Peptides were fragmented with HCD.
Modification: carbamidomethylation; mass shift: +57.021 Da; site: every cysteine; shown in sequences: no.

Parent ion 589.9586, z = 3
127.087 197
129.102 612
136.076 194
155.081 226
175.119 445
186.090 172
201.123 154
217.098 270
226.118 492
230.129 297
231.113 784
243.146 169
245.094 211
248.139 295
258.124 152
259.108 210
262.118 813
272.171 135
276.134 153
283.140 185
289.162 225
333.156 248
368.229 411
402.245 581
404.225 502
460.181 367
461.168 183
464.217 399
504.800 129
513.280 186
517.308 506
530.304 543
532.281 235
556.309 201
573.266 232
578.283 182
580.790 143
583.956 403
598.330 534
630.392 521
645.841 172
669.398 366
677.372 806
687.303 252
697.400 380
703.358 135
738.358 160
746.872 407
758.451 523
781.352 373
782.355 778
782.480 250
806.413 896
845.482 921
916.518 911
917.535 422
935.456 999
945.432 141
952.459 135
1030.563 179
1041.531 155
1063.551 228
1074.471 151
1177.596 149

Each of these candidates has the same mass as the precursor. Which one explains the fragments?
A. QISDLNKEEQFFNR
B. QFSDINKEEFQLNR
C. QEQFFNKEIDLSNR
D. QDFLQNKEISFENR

QFSDINKEEFQLNR, choice B.

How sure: very high
Fragment matches: {"y1": 175.119, "y2": 289.162, "y3": 402.245, "y4": 530.304, "y5": 677.372, "y6": 806.413, "y7": 935.456, "y8": 1063.551, "y8++": 532.281, "y9": 1177.596, "y10++": 645.841, "y11++": 703.358, "y12++": 746.872, "b2": 276.134, "y4-NH3": 513.280, "y9-NH3++": 580.790, "y12-NH3++": 738.358, "b2-H2O": 258.124, "b2-NH3": 259.108, "b4-H2O": 460.181, "b4-NH3": 461.168, "b5-H2O": 573.266, "b6-H2O": 687.303, "b8-NH3": 945.432, "b9-NH3": 1074.471, "a2": 248.139, "prec-H2O+++": 583.956}